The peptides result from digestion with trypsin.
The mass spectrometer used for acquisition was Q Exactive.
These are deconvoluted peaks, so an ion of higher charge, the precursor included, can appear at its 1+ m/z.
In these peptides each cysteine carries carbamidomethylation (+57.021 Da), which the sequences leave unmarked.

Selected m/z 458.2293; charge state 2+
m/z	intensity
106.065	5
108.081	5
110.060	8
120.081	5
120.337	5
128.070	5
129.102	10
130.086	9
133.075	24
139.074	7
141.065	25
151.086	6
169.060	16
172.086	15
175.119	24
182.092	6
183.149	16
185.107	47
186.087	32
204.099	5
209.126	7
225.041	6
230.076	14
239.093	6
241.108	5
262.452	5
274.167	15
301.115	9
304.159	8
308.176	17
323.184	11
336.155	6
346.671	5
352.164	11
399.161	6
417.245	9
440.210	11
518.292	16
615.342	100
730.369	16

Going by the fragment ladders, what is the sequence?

A precursor at m/z 458.2293 with charge 2+ means a neutral mass of 914.444 Da.

y ions, from the C-terminus, starting at water plus a proton (19.018):
y1 175.119: +156.101 = R
y2 304.159: +129.040 = E
y3 417.245: +113.086 = L/I
y4 518.292: +101.047 = T
y5 615.342: +97.050 = P
y6 730.369: +115.027 = D
Step from the final y ion to the whole peptide (MH+): 185.08 = a gap, perhaps A + N, or G + Q

b ladder, starting at 1.007 for a proton, read from the N-terminus:
b2 186.087: +185.080 = a gap, perhaps A + N, or G + Q
b3 301.115: +115.028 = D

Combined: [gap 185.080]DPTLER. These steps give only the mass of each gap. L is written for L/I.

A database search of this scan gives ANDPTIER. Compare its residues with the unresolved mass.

185.080 = AN (calculated 185.080)
The whole peptide comes to 914.446 Da, against 914.444 measured.

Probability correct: 99%
Fragment matches:
169.060: b2-NH3
175.119: y1
186.087: b2
230.076: int ND
301.115: b3
304.159: y2
308.176: y5++
417.245: y3
518.292: y4
615.342: y5
730.369: y6